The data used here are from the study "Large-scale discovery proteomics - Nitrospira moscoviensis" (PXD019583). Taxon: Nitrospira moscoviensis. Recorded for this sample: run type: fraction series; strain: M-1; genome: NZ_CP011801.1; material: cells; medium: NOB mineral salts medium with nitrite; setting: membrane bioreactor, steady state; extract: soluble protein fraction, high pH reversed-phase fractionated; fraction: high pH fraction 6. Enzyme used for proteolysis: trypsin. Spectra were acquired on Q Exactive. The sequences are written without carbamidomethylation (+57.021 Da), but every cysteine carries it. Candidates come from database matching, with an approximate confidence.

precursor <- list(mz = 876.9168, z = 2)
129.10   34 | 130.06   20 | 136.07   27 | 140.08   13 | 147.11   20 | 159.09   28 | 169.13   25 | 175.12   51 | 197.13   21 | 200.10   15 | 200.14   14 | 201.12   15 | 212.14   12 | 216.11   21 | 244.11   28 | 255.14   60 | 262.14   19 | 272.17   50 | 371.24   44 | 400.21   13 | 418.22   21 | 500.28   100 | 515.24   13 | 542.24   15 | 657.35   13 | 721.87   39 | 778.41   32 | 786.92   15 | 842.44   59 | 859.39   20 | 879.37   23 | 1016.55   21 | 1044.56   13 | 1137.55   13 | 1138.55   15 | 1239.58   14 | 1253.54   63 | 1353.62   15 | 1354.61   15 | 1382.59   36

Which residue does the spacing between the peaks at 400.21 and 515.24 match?
The two peaks differ by 115.03; this matches aspartate (D), residue mass 115.03.

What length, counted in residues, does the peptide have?
Its length is 14 residues.

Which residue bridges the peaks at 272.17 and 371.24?
That is a gap of 99.07, so it matches valine (V) (residue mass 99.07).

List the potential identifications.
{"GWRDTFDFLDEVPR": "99%"}

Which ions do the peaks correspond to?
mz,ion
159.09,immonium W
169.13,internal VP-CO
175.12,y1
197.13,internal VP
216.11,a2
244.11,b2
255.14,y2-NH3
272.17,y2
371.24,y3
400.21,b3
500.28,y4
515.24,b4
1137.55,y9
1138.55,b9
1253.54,b10
1353.62,y11
1382.59,b11

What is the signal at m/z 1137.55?
Peak m/z 1137.55 -> y9: the last 9 residues (FDFLDEVPR), charge 1+.

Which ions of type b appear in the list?
b2, b3, b4, b9, b10 and b11.

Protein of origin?
NADH-quinone oxidoreductase subunit C (nuoC, A0A0K2G6P8), residues 152 to 165.

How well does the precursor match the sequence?
We calculate m/z 876.9206, so the error is -4.4 ppm.